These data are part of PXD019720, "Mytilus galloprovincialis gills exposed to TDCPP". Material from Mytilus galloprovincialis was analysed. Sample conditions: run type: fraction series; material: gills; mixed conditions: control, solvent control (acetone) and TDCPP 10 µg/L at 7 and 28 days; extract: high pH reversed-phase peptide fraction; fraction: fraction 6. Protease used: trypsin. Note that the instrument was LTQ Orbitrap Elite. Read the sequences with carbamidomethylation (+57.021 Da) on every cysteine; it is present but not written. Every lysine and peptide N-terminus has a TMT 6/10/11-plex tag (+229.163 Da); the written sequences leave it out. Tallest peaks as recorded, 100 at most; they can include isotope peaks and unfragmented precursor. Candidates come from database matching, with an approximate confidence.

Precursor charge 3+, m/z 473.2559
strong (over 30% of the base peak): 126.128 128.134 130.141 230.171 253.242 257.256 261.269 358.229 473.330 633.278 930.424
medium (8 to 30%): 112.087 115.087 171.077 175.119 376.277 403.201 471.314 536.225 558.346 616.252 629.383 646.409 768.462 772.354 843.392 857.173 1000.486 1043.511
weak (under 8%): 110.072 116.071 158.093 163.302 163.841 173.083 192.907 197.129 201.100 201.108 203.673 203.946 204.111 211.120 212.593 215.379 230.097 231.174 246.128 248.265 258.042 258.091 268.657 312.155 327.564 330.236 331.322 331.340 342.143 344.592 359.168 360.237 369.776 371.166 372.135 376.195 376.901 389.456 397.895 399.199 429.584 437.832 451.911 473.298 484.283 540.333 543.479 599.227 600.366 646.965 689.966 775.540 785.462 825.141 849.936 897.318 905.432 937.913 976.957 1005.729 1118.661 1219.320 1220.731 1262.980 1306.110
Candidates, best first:
  QISARPCNSR - 0.99
Molecular formula: C54[13C]4H101N20[15N]O18S
Calculated monoisotopic mass: 1416.7459 Da
Precursor mass error: -0.0 ppm
Taxon: Mytilus galloprovincialis
Precursor neutral mass: 1416.746 Da
Stretches of unproven order: N8-S9
Identified fragments: 112.09 is imm(R-NH3) | 126.13 is reporter ion | 128.13 is reporter ion | 130.14 is reporter ion | 158.09 is y1-NH3 | 175.12 is y1 | 230.10 is int(PC-CO) | 230.17 is tag ion | 231.17 is tag ion iso1 | 258.09 is int(PC) | 330.24 is a1 | 358.23 is b1 | 359.17 is y3-NH3 | 372.14 is int(PCN) | 376.20 is y3 | 471.31 is b2 | 536.23 is y4 | 540.33 is b3-H2O | 558.35 is b3 | 616.25 is y5-NH3 | 629.38 is b4 | 633.28 is y5 | 768.46 is b5-NH3 | 772.35 is y6-NH3 | 843.39 is y7-NH3 | 930.42 is y8-NH3 | 1043.51 is y9-NH3